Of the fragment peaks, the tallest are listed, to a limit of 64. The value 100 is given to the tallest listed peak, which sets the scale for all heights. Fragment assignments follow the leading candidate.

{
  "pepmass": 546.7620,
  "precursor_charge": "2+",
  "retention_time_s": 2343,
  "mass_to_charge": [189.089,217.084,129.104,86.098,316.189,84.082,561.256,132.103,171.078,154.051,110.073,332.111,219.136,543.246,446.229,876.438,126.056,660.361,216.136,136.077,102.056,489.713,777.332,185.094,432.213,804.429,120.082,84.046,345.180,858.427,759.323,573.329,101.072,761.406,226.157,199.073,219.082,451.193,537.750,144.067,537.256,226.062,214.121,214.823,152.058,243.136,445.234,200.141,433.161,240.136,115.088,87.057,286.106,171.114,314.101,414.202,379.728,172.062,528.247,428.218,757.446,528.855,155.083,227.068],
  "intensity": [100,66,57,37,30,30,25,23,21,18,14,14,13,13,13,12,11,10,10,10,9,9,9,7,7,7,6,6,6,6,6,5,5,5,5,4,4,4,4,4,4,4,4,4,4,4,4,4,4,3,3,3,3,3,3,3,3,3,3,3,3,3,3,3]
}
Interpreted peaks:
* 189.089 = a2
* 217.084 = b2
* 86.098 = imm L/I
* 316.189 = y3
* 84.082 = imm K-NH3
* 132.103 = y1
* 332.111 = b3
* 219.136 = y2
* 446.229 = internal TSKE
* 876.438 = y8
* 660.361 = y6
* 216.136 = internal SK
* 102.056 = imm E
* 777.332 = b7
* 185.094 = internal PS
* 432.213 = internal DTSK
* 84.046 = imm E-H2O
* 345.180 = internal SKE
* 858.427 = y8-H2O
* 759.323 = b7-H2O
* 573.329 = y5
* 761.406 = y7
* 199.073 = b2-H2O
* 445.234 = y4
* 433.161 = b4
* 314.101 = b3-H2O
Peptide candidates:
1. SEDTSKEPSL (high, 99%)
Mods: none
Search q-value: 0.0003
Organism: Homo sapiens

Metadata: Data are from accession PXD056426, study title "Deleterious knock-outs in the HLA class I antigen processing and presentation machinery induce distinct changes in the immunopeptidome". Biological source: Homo sapiens. The study examines how knocking out single genes of the HLA class I antigen processing and presentation machinery (B2M, TAP1, TAP2, TAPBP, IRF2, PDIA3, ERAP1, GANAB, SPPL3, CANX, CALR) in isogenic HAP1 cells changes the presented immunopeptidome compared with wild type cells. Three biological replicates per clone were immunoprecipitated for HLA-I peptides and measured by DDA and DIA, alongside shotgun proteomics. Sample conditions: strain: HAP1; material: cultured cells; extract: HLA class I immunopeptides (W6/32 immunoprecipitation). No protease was used to prepare these peptides. Spectra were acquired by HCD fragmentation; the instrument was Q Exactive HF.